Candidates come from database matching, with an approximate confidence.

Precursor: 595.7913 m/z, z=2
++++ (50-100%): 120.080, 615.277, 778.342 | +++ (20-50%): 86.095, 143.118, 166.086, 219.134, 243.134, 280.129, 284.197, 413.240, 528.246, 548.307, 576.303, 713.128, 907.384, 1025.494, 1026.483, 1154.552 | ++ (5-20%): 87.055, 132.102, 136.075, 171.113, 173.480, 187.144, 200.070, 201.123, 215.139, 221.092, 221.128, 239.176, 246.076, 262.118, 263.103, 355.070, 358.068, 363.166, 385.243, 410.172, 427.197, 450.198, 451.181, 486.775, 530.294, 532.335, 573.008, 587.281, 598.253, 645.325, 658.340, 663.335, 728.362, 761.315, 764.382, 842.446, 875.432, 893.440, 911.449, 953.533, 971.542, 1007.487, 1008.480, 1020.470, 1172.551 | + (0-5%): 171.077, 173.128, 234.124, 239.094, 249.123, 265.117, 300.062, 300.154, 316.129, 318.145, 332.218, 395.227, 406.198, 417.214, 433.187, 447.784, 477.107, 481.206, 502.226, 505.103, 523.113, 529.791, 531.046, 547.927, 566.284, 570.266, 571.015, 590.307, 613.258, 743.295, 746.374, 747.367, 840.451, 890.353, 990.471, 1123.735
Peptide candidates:
1) GLLEYSTFNF (99%)
Molecular formula: C57H79N11O17; Precursor error: +2.1 ppm; Source protein: Protein AF1q (MLLT11, Q13015); Protein positions: 65-74; Protein's organism: Homo sapiens; Neutral mass: 1189.568 Da
Ions assigned:
  166.09 y1
  280.13 y2
  427.20 y3
  528.25 y4
  615.28 y5
  778.34 y6
  907.38 y7
  1020.47 y8
  171.11 b2
  284.20 b3
  413.24 b4
  576.30 b5
  663.34 b6
  764.38 b7
  911.45 b8
  1025.49 b9
  262.12 y2-H2O
  263.10 y2-NH3
  410.17 y3-NH3
  598.25 y5-NH3
  761.32 y6-NH3
  890.35 y7-NH3
  395.23 b4-H2O
  645.33 b6-H2O
  746.37 b7-H2O
  893.44 b8-H2O
  1007.49 b9-H2O
  143.12 a2
  385.24 a4
  548.31 a5
  587.28 precursor-NH3^2
  215.14 int(LE-CO)
  221.13 int(TF-CO)
  243.13 int(LE)
  249.12 int(TF)
  363.17 int(TFN)
  406.20 int(LEY)
  450.20 int(STFN)
  86.10 immonium L/I
  87.06 immonium N
  120.08 immonium F
  136.08 immonium Y

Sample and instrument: The sample is from Homo sapiens. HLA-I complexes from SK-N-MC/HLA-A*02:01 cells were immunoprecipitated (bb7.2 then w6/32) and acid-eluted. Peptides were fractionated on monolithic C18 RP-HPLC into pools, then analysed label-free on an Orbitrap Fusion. Conditions of this sample: run type: fraction series; strain: SK-N-MC expressing HLA-A*02:01; material: cells; health: Ewing sarcoma; treatment: untreated; extract: HLA class I peptides (bb7.2 immunoprecipitation); fraction: 8. Take into account that no protease digestion was applied to these peptides. Mass spectrometer used: Orbitrap Fusion.